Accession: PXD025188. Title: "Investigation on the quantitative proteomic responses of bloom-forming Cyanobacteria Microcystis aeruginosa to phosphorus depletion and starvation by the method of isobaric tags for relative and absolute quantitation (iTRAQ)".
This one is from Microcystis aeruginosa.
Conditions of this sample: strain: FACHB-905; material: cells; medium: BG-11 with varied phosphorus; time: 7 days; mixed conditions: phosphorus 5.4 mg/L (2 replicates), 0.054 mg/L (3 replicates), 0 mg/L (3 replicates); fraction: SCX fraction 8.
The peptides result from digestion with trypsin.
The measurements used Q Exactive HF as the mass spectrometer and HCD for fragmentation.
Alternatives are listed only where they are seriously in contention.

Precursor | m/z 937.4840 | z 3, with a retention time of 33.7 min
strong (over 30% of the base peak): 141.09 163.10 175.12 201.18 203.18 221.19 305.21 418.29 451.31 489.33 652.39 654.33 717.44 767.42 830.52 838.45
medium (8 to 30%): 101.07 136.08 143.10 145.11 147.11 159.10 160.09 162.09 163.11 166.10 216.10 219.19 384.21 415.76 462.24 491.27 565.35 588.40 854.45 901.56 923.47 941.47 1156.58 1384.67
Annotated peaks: 767.42 is b4, 652.39 is y3, 838.45 is y5, 451.31 is y1, 305.21 is intact tag, 654.33 is b3, 491.27 is b2, 854.45 is b5, 101.07 is imm. Q, 384.21 is y4²⁺, 136.08 is imm. Y, 565.35 is y2, 1156.58 is b8, 923.47 is b6-H2O, 941.47 is b6, 1384.67 is b10
Interpretation: [+304.2054]-GEYLSSSQLDALSAM[+15.9949]VADSNK[+304.2054]
Estimated probability: 99%
Modified residues: an iTRAQ 8-plex tag on the N-terminus, oxidation on M15 and an iTRAQ 8-plex tag on K21; Calculated mass: 2809.4265 Da; Error: +1.3 ppm; Matched intensity: 42%; Backbone bonds with an ion: 12 of 20; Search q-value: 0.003; Taxon: Microcystis aeruginosa; Measured neutral mass: 2809.430 Da; Order not fixed by the main ion series: G1-E2, S7-Q8, L9-D10, A11-V16